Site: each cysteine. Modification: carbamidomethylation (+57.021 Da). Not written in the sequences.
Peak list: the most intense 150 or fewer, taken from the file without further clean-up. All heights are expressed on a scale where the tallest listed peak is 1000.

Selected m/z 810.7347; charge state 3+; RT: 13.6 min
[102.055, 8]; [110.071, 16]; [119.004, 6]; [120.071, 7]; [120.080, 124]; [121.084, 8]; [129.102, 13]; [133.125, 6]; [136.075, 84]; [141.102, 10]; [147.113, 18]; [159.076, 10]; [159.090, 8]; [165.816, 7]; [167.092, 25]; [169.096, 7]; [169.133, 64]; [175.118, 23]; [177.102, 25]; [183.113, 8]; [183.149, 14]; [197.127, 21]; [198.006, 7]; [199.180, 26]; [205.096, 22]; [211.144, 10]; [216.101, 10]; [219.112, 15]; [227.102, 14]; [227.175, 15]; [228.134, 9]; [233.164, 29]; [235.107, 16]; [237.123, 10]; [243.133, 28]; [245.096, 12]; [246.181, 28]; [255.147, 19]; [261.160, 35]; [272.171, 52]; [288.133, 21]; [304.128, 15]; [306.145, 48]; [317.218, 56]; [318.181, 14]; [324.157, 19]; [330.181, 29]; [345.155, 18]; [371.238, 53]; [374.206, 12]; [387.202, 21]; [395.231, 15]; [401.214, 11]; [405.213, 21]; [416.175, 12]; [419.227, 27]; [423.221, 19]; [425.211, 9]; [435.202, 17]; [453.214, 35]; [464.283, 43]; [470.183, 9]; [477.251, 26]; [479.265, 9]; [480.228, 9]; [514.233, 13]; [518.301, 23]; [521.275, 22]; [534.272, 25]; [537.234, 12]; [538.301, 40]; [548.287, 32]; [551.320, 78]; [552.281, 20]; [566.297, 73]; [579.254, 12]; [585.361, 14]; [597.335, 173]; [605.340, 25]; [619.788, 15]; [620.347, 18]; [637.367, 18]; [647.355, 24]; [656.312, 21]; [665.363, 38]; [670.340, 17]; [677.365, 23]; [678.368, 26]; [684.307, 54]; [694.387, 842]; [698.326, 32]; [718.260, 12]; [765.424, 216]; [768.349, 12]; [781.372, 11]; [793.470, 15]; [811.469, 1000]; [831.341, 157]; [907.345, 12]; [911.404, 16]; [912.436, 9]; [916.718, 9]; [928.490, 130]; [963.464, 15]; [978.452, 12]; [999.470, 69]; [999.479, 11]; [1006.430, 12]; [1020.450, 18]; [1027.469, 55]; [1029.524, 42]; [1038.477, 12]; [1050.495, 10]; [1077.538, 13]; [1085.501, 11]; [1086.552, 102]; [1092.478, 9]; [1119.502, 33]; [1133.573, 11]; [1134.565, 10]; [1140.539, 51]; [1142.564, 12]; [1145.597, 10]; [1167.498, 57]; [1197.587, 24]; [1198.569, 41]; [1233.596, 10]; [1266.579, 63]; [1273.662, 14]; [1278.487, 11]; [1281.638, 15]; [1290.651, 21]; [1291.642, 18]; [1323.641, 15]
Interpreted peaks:
ion	m/z
y1	175.12
y2	272.17
y3	371.24
y5	597.34
y6	694.39
y7	765.42
y8	928.49
y9	1029.52
y10	1086.55
y12	1290.65
b2	228.13
b5	537.23
b6	684.31
b7	831.34
b7++	416.18
b9	1027.47
b9++	514.23
b10	1140.54
b11	1197.59
y2-NH3	255.15
y6-NH3	677.37
y7-H2O++	374.21
b9-CH4SO	963.46
b11-CH4SO	1133.57
a6	656.31
a9	999.47
internal-AP-CO	141.10
internal-GT	159.08
internal-AP	169.10
internal-PV-CO	169.13
internal-GF-CO	177.10
internal-PV	197.13
internal-GF	205.10
internal-PE	227.10
internal-YA	235.11
internal-M(+15.99)P	245.10
internal-FGT-H2O	288.13
internal-FGT	306.15
internal-LGF	318.18
internal-PPE	324.16
internal-PPEV	423.22
immonium E	102.06
immonium H	110.07
immonium F	120.08
immonium Y	136.08
immonium F isotope	121.08
Ranking:
- LNDGHFM(+15.99)PVLGFGTYAPPEVPR - 99%
PTMs: oxidation on M7
Chemical formula: C112H164N28O31S
Calculated monoisotopic mass: 2429.1838 Da
Error: -0.6 ppm
Cleavages seen: 16 of 21
Residues whose order the peaks leave open: L1-N2, D3-H5, P8-V9, P18-E19

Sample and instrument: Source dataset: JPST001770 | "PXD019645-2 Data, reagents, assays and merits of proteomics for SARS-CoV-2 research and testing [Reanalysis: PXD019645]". Enzymatic digestion was performed using trypsin. Data acquired on Orbitrap Fusion Lumos.